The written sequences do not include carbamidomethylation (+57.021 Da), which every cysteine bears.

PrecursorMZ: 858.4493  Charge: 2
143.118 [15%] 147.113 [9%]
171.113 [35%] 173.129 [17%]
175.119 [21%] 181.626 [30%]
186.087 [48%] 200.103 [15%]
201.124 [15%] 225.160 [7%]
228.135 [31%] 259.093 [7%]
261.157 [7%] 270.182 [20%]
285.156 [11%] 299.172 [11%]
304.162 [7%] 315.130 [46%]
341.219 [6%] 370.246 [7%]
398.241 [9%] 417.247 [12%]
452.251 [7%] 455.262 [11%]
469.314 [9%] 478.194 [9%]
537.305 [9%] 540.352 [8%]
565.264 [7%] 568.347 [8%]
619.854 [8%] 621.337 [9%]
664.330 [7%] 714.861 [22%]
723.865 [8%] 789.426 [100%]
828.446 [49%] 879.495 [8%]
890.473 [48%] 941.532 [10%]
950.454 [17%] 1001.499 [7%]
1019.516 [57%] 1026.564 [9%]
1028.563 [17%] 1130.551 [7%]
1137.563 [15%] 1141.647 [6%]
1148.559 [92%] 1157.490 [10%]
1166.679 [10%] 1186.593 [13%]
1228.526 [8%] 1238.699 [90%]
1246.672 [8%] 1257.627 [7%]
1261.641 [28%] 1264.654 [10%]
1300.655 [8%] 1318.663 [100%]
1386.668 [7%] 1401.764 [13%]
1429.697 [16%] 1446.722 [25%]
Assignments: 175.119 is y1+ +R, 304.162 is y2+ +E, 417.247 is y3+ +L, 621.337 is y5+ +GF, 789.426 is y7+ +PA, 890.473 is y8+ +T, 1019.516 is y9+ +E, 1148.559 is y10+ +E, 1261.641 is y11+ +L, 1318.663 is y12+ +G, 1446.722 is y13+ +Q, 723.865 is y13++, 171.113 is b2+ +AV, 270.182 is b3+ +V, 398.241 is b4+ +Q, 455.262 is b5+ +G, 568.347 is b6+ +L, 1001.499 is y9-H2O+, 1130.551 is y10-H2O+, 1300.655 is y12-H2O+, 1429.697 is y13-NH3+, 714.861 is y13-H2O++, 143.118 is a2+, 370.246 is a4+, 540.352 is a6+, 186.087 is QG internal, 228.135 is VQ internal, 259.093 is EE internal, 285.156 is VQG internal, 299.172 is QGL internal
Putative peptide: AVVQGLEETPAGFLER
Certainty: 90%
PTMs: none | Elemental formula: C76H122N20O25 | Calculated monoisotopic mass: 1714.8890 Da | Cleavages seen: 12 of 15 | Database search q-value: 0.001

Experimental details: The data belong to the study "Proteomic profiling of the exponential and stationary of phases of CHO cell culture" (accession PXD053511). Species of origin: Cricetulus griseus. Recorded for this sample: strain: CHO-K1GS (non-antibody producing); material: cell pellet; medium: CD FortiCHO with 4 mM L-glutamine; treatment: cycloheximide before harvest; dose: 100 µg/ml for 5 min; time: 96 h (exponential phase). Digested with trypsin. The peptide ions were fragmented by HCD; the mass spectrometer was Orbitrap Eclipse.